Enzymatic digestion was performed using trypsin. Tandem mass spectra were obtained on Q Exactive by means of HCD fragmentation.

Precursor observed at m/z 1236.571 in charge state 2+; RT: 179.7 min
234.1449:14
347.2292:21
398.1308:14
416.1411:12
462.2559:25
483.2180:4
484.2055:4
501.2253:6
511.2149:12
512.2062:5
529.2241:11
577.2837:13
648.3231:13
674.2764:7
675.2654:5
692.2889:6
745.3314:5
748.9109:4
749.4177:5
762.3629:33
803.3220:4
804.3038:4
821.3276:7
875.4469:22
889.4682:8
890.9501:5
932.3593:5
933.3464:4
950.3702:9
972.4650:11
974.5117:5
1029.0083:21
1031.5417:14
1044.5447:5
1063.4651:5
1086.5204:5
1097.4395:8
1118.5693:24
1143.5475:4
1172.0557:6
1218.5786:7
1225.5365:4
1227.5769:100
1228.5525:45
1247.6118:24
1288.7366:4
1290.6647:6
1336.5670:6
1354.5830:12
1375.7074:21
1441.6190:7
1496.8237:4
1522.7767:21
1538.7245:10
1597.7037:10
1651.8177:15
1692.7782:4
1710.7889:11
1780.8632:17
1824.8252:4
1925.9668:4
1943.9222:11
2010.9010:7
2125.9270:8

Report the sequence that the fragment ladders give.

With m/z 1236.571 and charge 2+, the precursor has a neutral mass of 2471.127 Da.

For the y series, read from the C-terminus and start from water plus a proton (19.018):
y2 234.1449: +215.1271 = possibly K + S
y3 347.2292: +113.0843 = L/I
y4 462.2559: +115.0267 = D
y5 577.2837: +115.0278 = D
y6 648.3231: +71.0394 = A
y7 762.3629: +114.0398 = N
y8 875.4469: +113.0840 = L/I
y9 974.5117: +99.0648 = V
y10 1031.5417: +57.0300 = G
y11 1118.5693: +87.0276 = S
y12 1247.6118: +129.0425 = E
y13 1375.7074: +128.0956 = K
y14 1522.7767: +147.0693 = F
y15 1651.8177: +129.0410 = E
y16 1780.8632: +129.0455 = E
y17 1943.9222: +163.0590 = Y
The last y ion falls 528.21 short of MH+, which corresponds to a gap, left open

b ladder (N-terminus first), start = proton (1.007):
b(n) 416.1411: +415.1338 = a gap, left open
b(n) 529.2241: +113.0830 = L/I
b(n) 692.2889: +163.0648 = Y
b(n) 821.3276: +129.0387 = E
b(n) 950.3702: +129.0426 = E
b(n) 1097.4395: +147.0693 = F
b(n) 1225.5365: +128.0970 = K
b(n) 1354.5830: +129.0465 = E
b(n) 1441.6190: +87.0360 = S
b(n) 1597.7037: +156.0847 = possibly R, or G + V
b(n) 1710.7889: +113.0852 = L/I
b(n) 1824.8252: +114.0363 = N
b(n) 2010.9010: +186.0758 = possibly W, or A + D, or E + G
b(n) 2125.9270: +115.0260 = D
Gap from the last b ion to MH+ - H2O: 328.20 = a gap, left open

Putting the steps together: [415.1338 Da]LYEEFKESGVLNADDL[215.1271 Da]. This is not a full sequence. Each L may be isoleucine.

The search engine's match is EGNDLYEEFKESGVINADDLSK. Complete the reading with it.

Gap 415.1338 -> EGND (415.134)
Gap 215.1271 -> SK (215.127)
The peptide's calculated mass is 2471.134 Da.

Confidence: near certain, 99%
What each peak is: 234.1449 is y2; 347.2292 is y3; 398.1308 is b4-H2O; 416.1411 is b4; 462.2559 is y4; 511.2149 is b5-H2O; 529.2241 is b5; 577.2837 is y5; 648.3231 is y6; 674.2764 is b6-H2O; 675.2654 is b6-NH3; 692.2889 is b6; 745.3314 is y7-NH3; 762.3629 is y7; 803.3220 is b7-H2O; 804.3038 is b7-NH3; 821.3276 is b7; 875.4469 is y8; 932.3593 is b8-H2O; 933.3464 is b8-NH3; 950.3702 is b8; 972.4650 is y17++; 974.5117 is y9; 1029.0083 is y18++; 1031.5417 is y10; 1063.4651 is b19++; 1086.5204 is y19++; 1097.4395 is b9; 1118.5693 is y11; 1143.5475 is y20++; 1172.0557 is y21++; 1225.5365 is b10; 1227.5769 is parent-H2O++; 1247.6118 is y12; 1336.5670 is b11-H2O; 1354.5830 is b11; 1375.7074 is y13; 1441.6190 is b12; 1522.7767 is y14; 1597.7037 is b14; 1651.8177 is y15; 1692.7782 is b15-H2O; 1710.7889 is b15; 1780.8632 is y16; 1824.8252 is b16; 1943.9222 is y17; 2010.9010 is b18; 2125.9270 is b19